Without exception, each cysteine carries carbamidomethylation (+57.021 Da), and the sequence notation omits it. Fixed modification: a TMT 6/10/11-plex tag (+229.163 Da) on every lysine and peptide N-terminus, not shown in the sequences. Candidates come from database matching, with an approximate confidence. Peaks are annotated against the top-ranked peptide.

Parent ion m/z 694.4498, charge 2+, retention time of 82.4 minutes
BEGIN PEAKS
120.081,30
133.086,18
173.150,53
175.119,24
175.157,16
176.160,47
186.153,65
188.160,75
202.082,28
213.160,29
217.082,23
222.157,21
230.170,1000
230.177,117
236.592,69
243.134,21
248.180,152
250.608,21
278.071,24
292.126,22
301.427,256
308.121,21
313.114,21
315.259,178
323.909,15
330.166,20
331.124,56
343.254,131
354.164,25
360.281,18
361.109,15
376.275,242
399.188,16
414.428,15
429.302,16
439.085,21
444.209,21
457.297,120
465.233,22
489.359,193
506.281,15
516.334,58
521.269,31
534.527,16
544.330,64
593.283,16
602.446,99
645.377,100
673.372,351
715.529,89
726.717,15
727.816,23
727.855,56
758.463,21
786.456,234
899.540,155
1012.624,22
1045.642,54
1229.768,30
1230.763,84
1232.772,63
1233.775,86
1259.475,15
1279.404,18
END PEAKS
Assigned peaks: y1 = 376.275, y2 = 489.359, y3 = 602.446, y4 = 715.529, y7 = 1045.642, b1 = 343.254, b2 = 457.297, b3 = 544.330, b4 = 673.372, b5 = 786.456, b6 = 899.540, b7 = 1012.624, a1 = 315.259, a2 = 429.302, a3 = 516.334, a4 = 645.377, a5 = 758.463, internal NS = 202.082, internal SE = 217.082, internal EL = 243.134, internal NSE-H2O = 313.114, internal SEL = 330.166, internal NSE = 331.124, internal NSEL = 444.209, whole tag = 230.170
Matches:
- LNSELLLK [0.99]
Modifications: only the fixed ones
Theoretical neutral mass: 1386.8852 Da
Precursor error: -0.1 ppm
Cleavages seen: 7 of 7
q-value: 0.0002
Source protein: Centrosomal protein of 135 kDa (Cep135, Q6P5D4)
Position in protein: 382-389
Measured neutral mass: 1386.885 Da
Order not shown by the fragments: none

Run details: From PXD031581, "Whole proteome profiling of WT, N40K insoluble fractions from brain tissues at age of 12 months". The sample originates from Mus musculus. Conditions of this sample: run type: fraction series; material: hippocampus; time: 12 months of age; extract: RIPA-insoluble fraction (8 M urea, 2% SDS); tmt mix: wild type and N40K transgenic; fraction: 25. Digested with trypsin. Note that the data were acquired on Q Exactive HF with HCD fragmentation.